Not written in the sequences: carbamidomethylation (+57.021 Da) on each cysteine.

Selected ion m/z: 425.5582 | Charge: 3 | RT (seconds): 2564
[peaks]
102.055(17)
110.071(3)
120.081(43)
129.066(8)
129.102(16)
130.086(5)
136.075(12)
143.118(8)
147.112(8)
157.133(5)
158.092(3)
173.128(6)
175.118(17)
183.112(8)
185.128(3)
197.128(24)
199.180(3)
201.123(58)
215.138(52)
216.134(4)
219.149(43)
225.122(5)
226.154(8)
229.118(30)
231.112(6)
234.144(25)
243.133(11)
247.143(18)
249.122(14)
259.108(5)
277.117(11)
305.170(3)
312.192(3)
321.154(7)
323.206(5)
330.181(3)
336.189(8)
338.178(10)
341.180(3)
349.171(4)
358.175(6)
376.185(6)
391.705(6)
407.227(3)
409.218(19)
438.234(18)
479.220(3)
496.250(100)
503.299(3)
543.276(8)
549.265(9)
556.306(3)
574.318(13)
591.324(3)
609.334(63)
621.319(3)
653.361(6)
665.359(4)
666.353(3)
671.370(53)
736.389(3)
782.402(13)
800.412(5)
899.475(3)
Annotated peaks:
- y1 +K, 147.112
- y2 +S, 234.144
- y3 +D, 349.171
- y5 +PK, 574.318
- y6 +P, 671.370
- y6 2+, 336.189
- y7 +E, 800.412
- y8 +V, 899.475
- b2 +VE, 229.118
- b3 +F, 376.185
- y1-H2O, 129.102
- y1-NH3, 130.086
- y2-H2O, 216.134
- y5-H2O, 556.306
- y6-H2O, 653.361
- y7-H2O, 782.402
- y7-H2O 2+, 391.705
- b3-H2O, 358.175
- a2, 201.123
- int PPK, 323.206
- int PKD, 341.180
- int PPKD, 438.234
- imm. E, 102.055
- imm. F, 120.081
Leading candidate: VEFVEPPKDSK
Reliability: confident, 99%
Molecular formula: C58H91N13O19
Calculated monoisotopic mass: 1273.6554 Da
Mass error: -2.1 ppm
Share of listed intensity explained: 41%
Bond coverage: 8 of 10
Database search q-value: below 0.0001
Protein's organism: Saccharomyces cerevisiae
Measured neutral mass: 1273.653 Da

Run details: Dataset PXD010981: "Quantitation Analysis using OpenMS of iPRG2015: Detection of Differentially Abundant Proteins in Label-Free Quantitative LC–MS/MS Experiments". The sample comes from Saccharomyces cerevisiae. The protein sample was treated with trypsin for digestion. Fragment spectra were generated by HCD and measured on Q Exactive.